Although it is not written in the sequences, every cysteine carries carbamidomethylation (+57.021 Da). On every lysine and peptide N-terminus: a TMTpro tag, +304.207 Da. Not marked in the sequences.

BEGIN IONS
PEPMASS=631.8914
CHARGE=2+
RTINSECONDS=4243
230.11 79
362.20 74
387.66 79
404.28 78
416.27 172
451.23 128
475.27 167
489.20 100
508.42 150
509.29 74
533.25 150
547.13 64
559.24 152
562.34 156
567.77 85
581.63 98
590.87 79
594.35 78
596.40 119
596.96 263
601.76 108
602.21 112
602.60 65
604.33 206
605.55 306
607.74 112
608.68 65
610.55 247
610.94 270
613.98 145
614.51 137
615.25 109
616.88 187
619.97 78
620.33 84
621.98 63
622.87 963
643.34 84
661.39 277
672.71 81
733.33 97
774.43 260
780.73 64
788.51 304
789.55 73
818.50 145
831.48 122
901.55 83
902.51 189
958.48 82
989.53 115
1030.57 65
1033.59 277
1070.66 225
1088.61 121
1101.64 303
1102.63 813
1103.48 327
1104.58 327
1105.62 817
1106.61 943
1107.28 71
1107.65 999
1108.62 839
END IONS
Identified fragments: y5 = 489.20; y6 = 602.21; y8 = 788.51; y9 = 901.55; y9 2+ = 451.23; b1 = 362.20; b2 = 475.27; b3 = 562.34; b4 = 661.39; b5 = 774.43; b6 = 831.48; b7 = 902.51; b8 = 989.53; b9 = 1088.61; b4-H2O = 643.34; b9-H2O = 1070.66; precursor-H2O 2+ = 622.87; y8 iso1 = 789.55
Putative peptide: GLSVLGASVR (confidence 99%)
Theoretical neutral mass: 1261.7679 Da
Matched intensity: 26%
Backbone bonds with an ion: 9 of 9
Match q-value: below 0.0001
Measured neutral mass: 1261.768 Da

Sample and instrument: Source organism: Streptomyces formicae. Sample details: material: whole-cell biomass; medium: SFM agar; time: 5 days growth. The proteins underwent trypsin digestion. Fragmentation was carried out by CID, with Orbitrap Eclipse as the instrument. Expect fragment mass errors of up to 0.5 m/z.